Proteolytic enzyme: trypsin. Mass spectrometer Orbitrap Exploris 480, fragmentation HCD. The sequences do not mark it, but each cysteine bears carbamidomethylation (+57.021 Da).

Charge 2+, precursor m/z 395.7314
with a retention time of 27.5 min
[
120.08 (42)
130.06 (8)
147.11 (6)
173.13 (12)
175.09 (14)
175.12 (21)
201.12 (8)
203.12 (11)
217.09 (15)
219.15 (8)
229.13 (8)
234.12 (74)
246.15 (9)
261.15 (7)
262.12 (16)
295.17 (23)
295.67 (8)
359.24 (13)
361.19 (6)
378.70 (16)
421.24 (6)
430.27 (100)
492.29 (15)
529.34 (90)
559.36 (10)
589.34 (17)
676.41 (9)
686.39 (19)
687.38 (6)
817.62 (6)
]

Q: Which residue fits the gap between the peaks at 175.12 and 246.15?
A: Spacing 71.03 -> alanine (A), residue mass 71.04.

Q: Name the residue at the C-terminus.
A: Arginine (R)

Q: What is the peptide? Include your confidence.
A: NFVALAR
Probability: 0.99
Runners-up: none

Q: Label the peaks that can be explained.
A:
175.12	y1
246.15	y2
359.24	y3
430.27	y4
529.34	y5
676.41	y6
262.12	b2
361.19	b3
229.13	y2-NH3
234.12	a2
120.08	imm(F)

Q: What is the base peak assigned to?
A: What appears at m/z 430.27 is y4, namely the last 4 residues (ALAR), charge 1+.

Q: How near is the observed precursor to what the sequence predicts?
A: Calculated m/z: 395.7321; error: -1.9 ppm.